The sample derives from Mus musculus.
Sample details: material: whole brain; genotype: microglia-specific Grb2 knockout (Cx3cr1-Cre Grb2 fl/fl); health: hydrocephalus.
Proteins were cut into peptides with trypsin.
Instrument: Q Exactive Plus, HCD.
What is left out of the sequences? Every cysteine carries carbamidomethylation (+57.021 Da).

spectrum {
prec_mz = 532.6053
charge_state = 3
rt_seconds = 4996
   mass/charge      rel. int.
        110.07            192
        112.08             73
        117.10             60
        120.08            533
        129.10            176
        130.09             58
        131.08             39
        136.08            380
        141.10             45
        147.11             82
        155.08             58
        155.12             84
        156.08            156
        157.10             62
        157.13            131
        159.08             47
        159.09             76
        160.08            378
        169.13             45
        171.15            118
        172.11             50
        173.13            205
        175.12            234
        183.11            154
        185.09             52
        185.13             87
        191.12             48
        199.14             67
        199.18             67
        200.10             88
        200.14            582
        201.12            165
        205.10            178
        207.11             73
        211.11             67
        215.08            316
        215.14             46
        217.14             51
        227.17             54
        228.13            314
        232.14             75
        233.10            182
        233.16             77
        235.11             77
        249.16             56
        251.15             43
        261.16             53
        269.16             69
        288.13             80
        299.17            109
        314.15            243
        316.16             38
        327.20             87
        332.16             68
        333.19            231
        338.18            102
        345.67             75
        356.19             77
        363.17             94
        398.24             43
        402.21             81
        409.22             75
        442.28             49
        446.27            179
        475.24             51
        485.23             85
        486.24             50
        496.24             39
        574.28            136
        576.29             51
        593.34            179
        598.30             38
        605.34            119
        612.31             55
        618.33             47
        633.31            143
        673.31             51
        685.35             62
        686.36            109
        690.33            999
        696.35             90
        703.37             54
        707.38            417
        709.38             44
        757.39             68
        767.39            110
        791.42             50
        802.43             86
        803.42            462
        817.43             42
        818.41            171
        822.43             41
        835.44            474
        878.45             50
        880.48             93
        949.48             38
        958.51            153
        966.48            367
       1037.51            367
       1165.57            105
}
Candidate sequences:
1. MTVVQAYIGGTHYR (99%)
PTMs: none
Formula: C71H110N20O20S
Calculated monoisotopic mass: 1594.7926 Da
Precursor mass error: +0.9 ppm
Share of listed intensity explained: 40%
Bond coverage: 11 of 13
From protein: Plasma membrane calcium-transporting ATPase 4 (Atp2b4, Q6Q477)
Protein positions: 476-489
Observed mass: 1594.794 Da
Ions assigned: 175.12 y1, 338.18 y2, 475.24 y3, 633.31 y5, 690.33 y6, 345.67 y6++, 803.42 y7, 402.21 y7++, 966.48 y8, 1037.51 y9, 1165.57 y10, 233.10 b2, 332.16 b3, 574.28 y10-H2O++, 215.08 b2-H2O, 314.15 b3-H2O, 205.10 a2, 228.13 internal IGG, 299.17 internal VQA, 327.20 internal VVQ, 363.17 internal QAY, 398.24 internal VVQA, 110.07 immonium H, 136.08 immonium Y